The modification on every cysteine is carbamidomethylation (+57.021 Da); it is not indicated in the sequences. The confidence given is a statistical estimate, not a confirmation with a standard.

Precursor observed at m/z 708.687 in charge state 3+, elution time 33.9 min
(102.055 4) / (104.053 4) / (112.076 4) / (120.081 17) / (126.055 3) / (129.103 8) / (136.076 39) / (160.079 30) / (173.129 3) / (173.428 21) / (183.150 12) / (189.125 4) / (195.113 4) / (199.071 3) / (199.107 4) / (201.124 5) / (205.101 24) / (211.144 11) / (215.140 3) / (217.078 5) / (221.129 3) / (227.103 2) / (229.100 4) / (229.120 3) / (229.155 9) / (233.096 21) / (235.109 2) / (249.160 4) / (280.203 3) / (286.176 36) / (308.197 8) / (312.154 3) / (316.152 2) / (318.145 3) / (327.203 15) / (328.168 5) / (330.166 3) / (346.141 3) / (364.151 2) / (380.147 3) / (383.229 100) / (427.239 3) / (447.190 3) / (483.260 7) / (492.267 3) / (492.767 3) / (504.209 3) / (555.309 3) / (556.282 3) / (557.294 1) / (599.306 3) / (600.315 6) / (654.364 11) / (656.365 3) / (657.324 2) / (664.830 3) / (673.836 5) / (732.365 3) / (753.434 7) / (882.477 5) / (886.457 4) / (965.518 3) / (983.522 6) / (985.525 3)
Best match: MTPTKPMVVETFSEYPPLG 85%
PTMs: none
Formula: C97H150N20O29S2
Calculated monoisotopic mass: 2123.0319 Da
Matched intensity: 68%
Bond coverage: 6 of 18
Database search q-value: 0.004
Residues the ladder does not order: M1-T2, P3-V8, E10-Y15, L18-G19
Peaks accounted for: 102.055 (imm. E); 104.053 (imm. M); 120.081 (imm. F); 136.076 (imm. Y); 183.150 (PL-CO internal); 189.125 (y(2)); 195.113 (PP internal); 199.107 (TP internal); 201.124 (VE-CO internal); 205.101 (a(2)); 211.144 (PL internal); 229.100 (PM internal); 229.120 (VE internal); 233.096 (b(2)); 235.109 (FS internal); 286.176 (y(3)); 308.197 (PPL internal); 312.154 (VET-H2O internal); 327.203 (PTK internal); 328.168 (PMV internal); 330.166 (VET internal); 346.141 (FSE-H2O internal); 364.151 (FSE internal); 380.147 (SEY internal); 383.229 (y(4)); 427.239 (PMVV internal); 556.282 (PMVVE internal); 599.306 (b(11)-H2O 2+); 654.364 (PTKPMV internal); 657.324 (y(6)-H2O); 886.457 (b(8)); 985.525 (b(9))

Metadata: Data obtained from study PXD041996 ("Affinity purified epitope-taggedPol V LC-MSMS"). In terms of species, the sample is from Arabidopsis thaliana. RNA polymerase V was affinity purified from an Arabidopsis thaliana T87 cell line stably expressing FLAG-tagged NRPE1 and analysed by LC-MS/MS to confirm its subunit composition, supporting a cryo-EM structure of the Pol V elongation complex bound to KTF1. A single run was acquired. Cleaved with trypsin. Fragmentation: HCD; instrument: Q Exactive.